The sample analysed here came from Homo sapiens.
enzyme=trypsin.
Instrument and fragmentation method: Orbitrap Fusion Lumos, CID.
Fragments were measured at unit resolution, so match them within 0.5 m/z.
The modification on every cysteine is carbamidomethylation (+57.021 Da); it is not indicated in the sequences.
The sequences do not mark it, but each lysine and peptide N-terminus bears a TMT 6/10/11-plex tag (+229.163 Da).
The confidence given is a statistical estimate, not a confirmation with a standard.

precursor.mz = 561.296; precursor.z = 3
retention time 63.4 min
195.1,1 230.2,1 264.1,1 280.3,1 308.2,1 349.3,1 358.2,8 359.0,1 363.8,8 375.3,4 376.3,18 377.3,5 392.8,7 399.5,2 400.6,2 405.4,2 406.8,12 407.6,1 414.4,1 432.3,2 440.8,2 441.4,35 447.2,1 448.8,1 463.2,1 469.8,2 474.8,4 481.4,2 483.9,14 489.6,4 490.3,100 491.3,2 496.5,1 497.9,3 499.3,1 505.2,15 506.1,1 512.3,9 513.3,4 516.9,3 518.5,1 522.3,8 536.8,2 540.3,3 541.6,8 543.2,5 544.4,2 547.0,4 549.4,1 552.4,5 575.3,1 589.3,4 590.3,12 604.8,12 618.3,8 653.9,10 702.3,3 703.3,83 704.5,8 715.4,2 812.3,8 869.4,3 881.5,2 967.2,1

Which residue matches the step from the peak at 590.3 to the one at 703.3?
The match is leucine or isoleucine (L/I): gap 113.0, residue mass 113.1.

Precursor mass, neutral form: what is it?
From (m/z − 1.00728) × 3 we get 1680.866 Da.

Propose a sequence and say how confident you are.
ASSDLPS[Phospho]PLEK
Est. probability: 99%
Close rivals: none

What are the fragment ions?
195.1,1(?) 230.2,1(?) 264.1,1(?) 280.3,1(?) 308.2,1(?) 349.3,1(?) 358.2,8(?) 359.0,1(?) 363.8,8(?) 375.3,4(?) 376.3,18(y1) 377.3,5(y1 M+1) 392.8,7(y5-H3PO4^2) 399.5,2(?) 400.6,2(?) 405.4,2(?) 406.8,12(?) 407.6,1(?) 414.4,1(?) 432.3,2(?) 440.8,2(?) 441.4,35(y6-H3PO4^2 or y5^2) 447.2,1(?) 448.8,1(?) 463.2,1(?) 469.8,2(?) 474.8,4(?) 481.4,2(?) 483.9,14(b8-H3PO4^2) 489.6,4(?) 490.3,100(y6^2) 491.3,2(?) 496.5,1(?) 497.9,3(y7-H3PO4^2) 499.3,1(?) 505.2,15(y2) 506.1,1(y2 M+1) 512.3,9(?) 513.3,4(?) 516.9,3(?) 518.5,1(?) 522.3,8(?) 536.8,2(?) 540.3,3(b9-H3PO4^2) 541.6,8(?) 543.2,5(?) 544.4,2(?) 547.0,4(y7^2) 549.4,1(?) 552.4,5(?) 575.3,1(?) 589.3,4(b9^2) 590.3,12(b4) 604.8,12(b10-H3PO4^2 or y8^2) 618.3,8(y3) 653.9,10(b10^2) 702.3,3(?) 703.3,83(b5) 704.5,8(b5 M+1) 715.4,2(?) 812.3,8(?) 869.4,3(b7-H3PO4) 881.5,2(y6-H3PO4) 967.2,1(?)

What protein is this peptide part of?
Homeobox protein aristaless-like 4 (ALX4, Q9H161), residues 194 to 204.

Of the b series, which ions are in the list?
b4, b5, b9 and b10.